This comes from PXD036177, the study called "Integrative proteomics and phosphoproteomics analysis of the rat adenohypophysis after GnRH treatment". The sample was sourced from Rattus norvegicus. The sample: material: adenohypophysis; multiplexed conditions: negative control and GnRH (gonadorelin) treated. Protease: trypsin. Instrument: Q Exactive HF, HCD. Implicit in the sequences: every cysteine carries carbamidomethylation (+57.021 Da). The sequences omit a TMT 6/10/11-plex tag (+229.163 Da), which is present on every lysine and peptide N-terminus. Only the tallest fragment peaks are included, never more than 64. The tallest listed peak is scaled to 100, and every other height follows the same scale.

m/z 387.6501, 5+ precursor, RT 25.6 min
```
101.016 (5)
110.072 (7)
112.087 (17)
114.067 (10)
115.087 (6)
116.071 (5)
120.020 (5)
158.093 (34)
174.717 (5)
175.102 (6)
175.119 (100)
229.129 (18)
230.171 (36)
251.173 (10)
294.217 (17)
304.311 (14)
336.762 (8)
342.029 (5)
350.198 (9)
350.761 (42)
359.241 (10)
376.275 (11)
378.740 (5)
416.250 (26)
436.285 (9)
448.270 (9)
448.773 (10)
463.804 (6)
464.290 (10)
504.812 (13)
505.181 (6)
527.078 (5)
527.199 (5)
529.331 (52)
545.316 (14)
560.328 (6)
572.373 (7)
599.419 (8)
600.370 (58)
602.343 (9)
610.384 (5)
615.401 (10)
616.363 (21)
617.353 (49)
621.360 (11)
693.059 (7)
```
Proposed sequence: KLPELERPHK, confident, 99%
Molecular formula: C80[13C]12H155N20[15N]3O21; Monoisotopic mass: 1933.2082 Da; Precursor mass error: +3.1 ppm; Intensity explained: 23%; Organism: Rattus norvegicus
Annotated peaks:
```
101.016 (5) = ?
110.072 (7) = immonium H
112.087 (17) = immonium R-NH3
114.067 (10) = ?
115.087 (6) = ?
116.071 (5) = ?
120.020 (5) = ?
158.093 (34) = ?
174.717 (5) = ?
175.102 (6) = ?
175.119 (100) = ?
229.129 (18) = ?
230.171 (36) = whole tag
251.173 (10) = ?
294.217 (17) = b1++
304.311 (14) = ?
336.762 (8) = ?
342.029 (5) = ?
350.198 (9) = ?
350.761 (42) = b2++
359.241 (10) = ?
376.275 (11) = y1
378.740 (5) = ?
416.250 (26) = ?
436.285 (9) = ?
448.270 (9) = y5++
448.773 (10) = ?
463.804 (6) = b4++
464.290 (10) = ?
504.812 (13) = y6++
505.181 (6) = ?
527.078 (5) = ?
527.199 (5) = ?
529.331 (52) = ?
545.316 (14) = ?
560.328 (6) = y7-H2O++
572.373 (7) = ?
599.419 (8) = ?
600.370 (58) = ?
602.343 (9) = ?
610.384 (5) = y3
615.401 (10) = ?
616.363 (21) = ?
617.353 (49) = ?
621.360 (11) = ?
693.059 (7) = ?
```